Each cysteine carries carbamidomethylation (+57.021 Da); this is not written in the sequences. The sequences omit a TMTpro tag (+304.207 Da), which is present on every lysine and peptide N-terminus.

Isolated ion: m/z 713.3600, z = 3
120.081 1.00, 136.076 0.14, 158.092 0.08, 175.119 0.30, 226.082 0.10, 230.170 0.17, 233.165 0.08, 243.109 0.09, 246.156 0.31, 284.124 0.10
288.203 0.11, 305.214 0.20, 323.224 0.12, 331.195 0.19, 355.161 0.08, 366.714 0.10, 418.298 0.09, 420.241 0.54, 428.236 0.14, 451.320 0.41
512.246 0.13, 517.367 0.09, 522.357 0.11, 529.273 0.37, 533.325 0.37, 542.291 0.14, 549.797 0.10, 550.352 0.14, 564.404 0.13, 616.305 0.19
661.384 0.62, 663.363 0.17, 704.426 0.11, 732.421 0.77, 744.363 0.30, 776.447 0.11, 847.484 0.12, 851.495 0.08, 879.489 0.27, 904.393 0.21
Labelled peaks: y1 = 175.119, y2 = 246.156, y5 = 529.273, y6 = 616.305, y8 = 744.363, y9 = 904.393, b1 = 420.241, b2 = 533.325, b3 = 661.384, b4 = 732.421, b5 = 879.489, y1-NH3 = 158.092, y5-NH3 = 512.246, a4 = 704.426, a5 = 851.495, int(NQ) = 243.109, int(PGE) = 284.124, int(PGEA) = 355.161, imm. F = 120.081, cleaved tag = 305.214
Putative peptide: DIQAFLNQCGASPGEAR 0.99
Mods: only the fixed ones | Chemical formula: C84[13C]7H145N25[15N]2O30S | Theoretical neutral mass: 2137.0547 Da | Matched intensity: 69% | Cleavages seen: 11 of 16 | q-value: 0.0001 | Organism: Rattus norvegicus | Residues the ladder does not order: L6-Q8, G10-A11, P13-E15

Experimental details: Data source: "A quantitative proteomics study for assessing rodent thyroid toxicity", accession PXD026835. The sample under study is from Rattus norvegicus. The proteins underwent trypsin digestion. Acquisition details: instrument Q Exactive HF, fragmentation HCD.